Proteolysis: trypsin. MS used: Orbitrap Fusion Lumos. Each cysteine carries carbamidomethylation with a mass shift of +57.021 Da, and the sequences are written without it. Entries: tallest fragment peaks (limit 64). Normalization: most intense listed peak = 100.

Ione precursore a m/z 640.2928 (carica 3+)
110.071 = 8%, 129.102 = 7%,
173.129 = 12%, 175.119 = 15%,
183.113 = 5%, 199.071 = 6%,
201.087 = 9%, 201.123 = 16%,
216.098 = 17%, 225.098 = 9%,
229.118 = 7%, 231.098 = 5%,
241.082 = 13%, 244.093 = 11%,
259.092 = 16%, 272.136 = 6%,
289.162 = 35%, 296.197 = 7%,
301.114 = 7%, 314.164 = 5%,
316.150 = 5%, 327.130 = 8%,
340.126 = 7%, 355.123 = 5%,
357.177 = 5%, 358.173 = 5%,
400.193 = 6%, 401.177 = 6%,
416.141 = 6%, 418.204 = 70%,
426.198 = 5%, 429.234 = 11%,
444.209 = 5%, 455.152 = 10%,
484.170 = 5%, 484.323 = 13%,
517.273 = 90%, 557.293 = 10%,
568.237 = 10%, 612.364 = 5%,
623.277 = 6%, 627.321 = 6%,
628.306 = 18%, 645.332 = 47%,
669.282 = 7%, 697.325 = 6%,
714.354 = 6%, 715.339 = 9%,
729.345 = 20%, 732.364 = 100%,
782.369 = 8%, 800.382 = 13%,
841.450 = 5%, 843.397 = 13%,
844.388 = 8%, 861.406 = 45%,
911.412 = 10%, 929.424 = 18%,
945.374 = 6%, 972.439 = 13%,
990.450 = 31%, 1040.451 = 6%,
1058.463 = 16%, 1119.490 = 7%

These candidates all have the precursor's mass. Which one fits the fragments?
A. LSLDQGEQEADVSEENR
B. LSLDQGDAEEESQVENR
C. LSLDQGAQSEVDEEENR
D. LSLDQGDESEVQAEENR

It's B: LSLDQGDAEEESQVENR. Tally of matched b and y ions: 6 for A, 16 for B, 6 for C and 7 for D.

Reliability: 99%
Fragment ions:
y6 732.36
y4 517.27
y3 418.20
y5 645.33
y7 861.41
y2 289.16
y8 990.45
b7 729.35
b9 929.42
y5-NH3 628.31
int(SQ) 216.10
b2 201.12
b10 1058.46
int(EE) 259.09
y1 175.12
int(EE-H2O) 241.08
b8 800.38
y7-H2O 843.40
y8-H2O 972.44
a2 173.13
int(DQ) 244.09
b4 429.23
b5 557.29
b9-H2O 911.41
int(AE) 201.09
y6-NH3 715.34
y7-NH3 844.39
b8-H2O 782.37
y9 1119.49
b3-H2O 296.20
int(DQG) 301.11
int(LD) 229.12
y5-H2O 627.32
int(DQGD) 416.14
y2-NH3 272.14
y3-H2O 400.19
y6-H2O 714.35
y3-NH3 401.18
b10-H2O 1040.45
int(SLDQ) 444.21
int(SLD) 316.15
b2-H2O 183.11
y6-NH3^2+ 358.17
y5-H2O^2+ 314.16
int(LDQ) 357.18
int(EE-CO) 231.10